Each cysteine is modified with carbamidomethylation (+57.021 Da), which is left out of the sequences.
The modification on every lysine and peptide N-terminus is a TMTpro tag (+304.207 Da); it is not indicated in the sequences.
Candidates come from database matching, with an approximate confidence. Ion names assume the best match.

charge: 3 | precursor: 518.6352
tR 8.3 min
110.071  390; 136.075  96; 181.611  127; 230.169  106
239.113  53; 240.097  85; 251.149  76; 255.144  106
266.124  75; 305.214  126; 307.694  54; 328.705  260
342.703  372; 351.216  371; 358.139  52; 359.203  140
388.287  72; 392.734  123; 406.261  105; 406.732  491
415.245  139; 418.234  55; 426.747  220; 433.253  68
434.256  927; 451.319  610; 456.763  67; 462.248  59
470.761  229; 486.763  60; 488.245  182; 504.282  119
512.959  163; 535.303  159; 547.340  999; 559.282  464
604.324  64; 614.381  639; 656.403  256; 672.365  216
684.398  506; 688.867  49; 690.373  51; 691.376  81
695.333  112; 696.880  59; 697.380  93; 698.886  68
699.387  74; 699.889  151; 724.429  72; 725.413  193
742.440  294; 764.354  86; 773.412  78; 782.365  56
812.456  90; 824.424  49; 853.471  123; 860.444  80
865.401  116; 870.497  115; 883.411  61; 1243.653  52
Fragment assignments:
- 451.319: y1
- 614.381: y2
- 307.694: y2 2+
- 742.440: y3
- 870.497: y4
- 504.282: y5 2+
- 434.256: b1
- 547.340: b2
- 684.398: b3
- 342.703: b3 2+
- 812.456: b4
- 406.732: b4 2+
- 470.761: b5 2+
- 724.429: y3-H2O
- 725.413: y3-NH3
- 853.471: y4-NH3
- 462.248: b5-NH3 2+
- 406.261: a1
- 656.403: a3
- 512.959: precursor-NH3 3+
- 251.149: internal LH
- 266.124: internal HQ
- 110.071: imm H
- 136.075: imm Y
- 305.214: cleaved tag
First choice: ELHQQYK - 99%
Mods: only the fixed ones | Chemical formula: C58[13C]14H114N14[15N]4O19 | Intensity explained: 61% | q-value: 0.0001 | Protein: Lysine-specific histone demethylase 1A (KDM1A, O60341) | Position in protein: 457-463 | Organism: Homo sapiens

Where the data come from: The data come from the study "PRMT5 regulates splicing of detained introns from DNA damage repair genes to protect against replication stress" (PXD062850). The material is from Homo sapiens. enzyme=trypsin. The mass spectrometer used was Orbitrap Eclipse, with HCD as the fragmentation method.